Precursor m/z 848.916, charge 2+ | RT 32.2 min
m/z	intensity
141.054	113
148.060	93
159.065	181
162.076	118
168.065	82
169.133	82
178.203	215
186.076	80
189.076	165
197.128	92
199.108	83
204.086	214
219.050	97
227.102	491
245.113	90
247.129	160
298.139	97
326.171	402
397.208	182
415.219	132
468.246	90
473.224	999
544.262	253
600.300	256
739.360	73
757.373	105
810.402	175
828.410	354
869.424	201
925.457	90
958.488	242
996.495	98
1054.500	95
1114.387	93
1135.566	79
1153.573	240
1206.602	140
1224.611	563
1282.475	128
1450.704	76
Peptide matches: {"EVKEAEAAPEVAPEVE": "99%"}
Modified residues: none
Formula: C73H117N17O29
Matched intensity: 67%
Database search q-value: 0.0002
Observed mass: 1695.817 Da
Residues the ladder does not order: E1-A7, P13-E14
Fragment assignments: 473.224 is y4; 1224.611 is b12; 227.102 is internal-PE; 326.171 is internal-PEV; 828.410 is b8; 544.262 is y5; 1153.573 is b11; 869.424 is y8; 397.208 is internal-APEV; 810.402 is b8-H2O; 247.129 is y2; 1206.602 is b12-H2O; 757.373 is b7; 298.139 is internal-APE; 1054.500 is b10; 148.060 is y1; 468.246 is b4-H2O; 925.457 is b9; 199.108 is internal-PE-CO; 1135.566 is b11-H2O; 1450.704 is b14; 739.360 is b7-H2O

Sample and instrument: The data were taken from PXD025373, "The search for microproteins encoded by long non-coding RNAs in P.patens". The biological source of the sample is Physcomitrium patens. The sample: material: gametophore; extract: endogenous peptides. Measurement was carried out with no protease digestion. Fragmentation: HCD; instrument: Q Exactive HF.